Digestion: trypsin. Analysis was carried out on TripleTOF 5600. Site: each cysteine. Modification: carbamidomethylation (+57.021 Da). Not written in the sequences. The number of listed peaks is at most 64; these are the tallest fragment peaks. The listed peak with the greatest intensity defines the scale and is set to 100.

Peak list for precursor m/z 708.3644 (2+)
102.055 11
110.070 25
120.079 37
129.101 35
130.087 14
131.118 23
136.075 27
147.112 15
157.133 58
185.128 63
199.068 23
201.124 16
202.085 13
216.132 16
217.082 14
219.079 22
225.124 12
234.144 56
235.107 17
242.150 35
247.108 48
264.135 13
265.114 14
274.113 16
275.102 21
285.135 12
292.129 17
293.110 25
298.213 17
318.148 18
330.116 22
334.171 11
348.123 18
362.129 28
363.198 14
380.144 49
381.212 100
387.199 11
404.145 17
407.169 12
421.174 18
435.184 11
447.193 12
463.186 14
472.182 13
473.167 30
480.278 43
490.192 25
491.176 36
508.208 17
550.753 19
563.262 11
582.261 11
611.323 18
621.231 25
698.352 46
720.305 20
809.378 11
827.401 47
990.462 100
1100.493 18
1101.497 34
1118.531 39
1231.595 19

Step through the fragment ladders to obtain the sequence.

The precursor ion at m/z 708.3644 carries charge 2+, so its neutral mass is 1414.714 Da.

The y ions, taken from the C-terminus, build up from water plus a proton (19.018):
y1 147.112: +128.094 = K
y2 234.144: +87.032 = S
y3 381.212: +147.068 = F
y4 480.278: +99.066 = V
y5 611.323: +131.045 = M
y6 698.352: +87.029 = S
y7 827.401: +129.049 = E
y8 990.462: +163.061 = Y
y9 1118.531: +128.069 = Q
y10 1231.595: +113.064 = L/I
Step from the final y ion to the whole peptide (MH+): 184.13 = a gap consistent with A + L/I

We read the b series from the N-terminus, starting from a proton (1.007):
b2 185.128: +184.121 = a gap consistent with A + L/I
b3 298.213: +113.085 = L/I

These steps get as far as {184.121}LQYESMVFSK, leaving the gaps open. L = Leu or Ile.

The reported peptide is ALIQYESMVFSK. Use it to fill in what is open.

184.121: AL, 184.121 by calculation
Whole peptide: calculated 1414.717 Da, measured 1414.714.

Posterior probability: 0.99
Peak labels:
y(1) +K: 147.112
y(2) +S: 234.144
y(3) +F: 381.212
y(4) +V: 480.278
y(5) +M: 611.323
y(6) +S: 698.352
y(7) +E: 827.401
y(8) +Y: 990.462
y(9) +Q: 1118.531
y(10) +I: 1231.595
b(2) +AL: 185.128
b(3) +I: 298.213
y(1)-H2O: 129.101
y(1)-NH3: 130.087
y(2)-H2O: 216.132
y(3)-H2O: 363.198
y(7)-H2O: 809.378
y(9)-H2O: 1100.493
y(9)-NH3: 1101.497
y(9)-H2O++: 550.753
a(2): 157.133
internal ES: 217.082
internal SM: 219.079
internal FS: 235.107
internal IQ: 242.150
internal QY-CO: 264.135
internal YE-H2O: 275.102
internal QY: 292.129
internal YE: 293.110
internal SMV: 318.148
internal ESM: 348.123
internal YES: 380.144
imm(E): 102.055
imm(F): 120.079
imm(Y): 136.075